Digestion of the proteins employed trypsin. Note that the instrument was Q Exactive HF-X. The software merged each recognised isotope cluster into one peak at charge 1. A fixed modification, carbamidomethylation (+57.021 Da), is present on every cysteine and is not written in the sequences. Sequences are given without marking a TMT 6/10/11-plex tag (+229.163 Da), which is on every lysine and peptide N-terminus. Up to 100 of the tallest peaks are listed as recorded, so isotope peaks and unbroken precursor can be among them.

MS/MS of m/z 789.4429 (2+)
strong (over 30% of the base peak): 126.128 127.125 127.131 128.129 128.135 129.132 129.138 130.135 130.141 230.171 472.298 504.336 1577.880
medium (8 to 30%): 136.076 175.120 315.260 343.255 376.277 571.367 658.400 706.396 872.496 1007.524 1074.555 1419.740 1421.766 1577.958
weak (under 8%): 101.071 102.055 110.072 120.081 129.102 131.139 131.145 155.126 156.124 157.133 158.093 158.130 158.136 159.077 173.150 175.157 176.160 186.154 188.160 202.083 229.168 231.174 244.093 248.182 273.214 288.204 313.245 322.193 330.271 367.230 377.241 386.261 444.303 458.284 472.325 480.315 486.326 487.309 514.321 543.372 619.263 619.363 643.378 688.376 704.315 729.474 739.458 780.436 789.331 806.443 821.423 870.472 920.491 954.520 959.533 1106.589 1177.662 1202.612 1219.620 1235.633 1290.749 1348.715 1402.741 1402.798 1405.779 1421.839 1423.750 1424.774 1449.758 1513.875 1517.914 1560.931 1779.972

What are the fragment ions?
376.28 (y1 +K); 504.34 (y2 +Q); 619.36 (y3 +D); 706.40 (y4 +S); 821.42 (y5 +D); 920.49 (y6 +V); 1007.52 (y7 +S); 1106.59 (y8 +V); 1235.63 (y9 +E); 343.26 (b1 +L); 472.30 (b2 +E); 571.37 (b3 +V); 658.40 (b4 +S); 872.50 (b6 +VD); 959.53 (b7 +S); 1074.56 (b8 +D); 1202.61 (b9 +Q); 486.33 (y2-18); 487.31 (y2-17); 739.46 (b5-18); 315.26 (a1); 444.30 (a2); 543.37 (a3); 780.44 (p-18^2); 1577.88 (p); 101.07 (imm. Q); 102.06 (imm. E); 230.17 (tag ion); 126.13 (tag reporter); 127.13 (tag reporter); 127.13 (tag reporter); 128.13 (tag reporter); 128.14 (tag reporter); 129.13 (tag reporter); 129.14 (tag reporter); 130.14 (tag reporter); 130.14 (tag reporter); 131.14 (tag reporter); 131.15 (tag reporter); 231.17 (tag ion+i)

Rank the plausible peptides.
- LEVSVDSDQK (near certain)

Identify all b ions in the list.
b1, b2, b3, b4, b6, b7, b8 and b9.

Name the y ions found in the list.
y1, y2, y3, y4, y5, y6, y7, y8 and y9.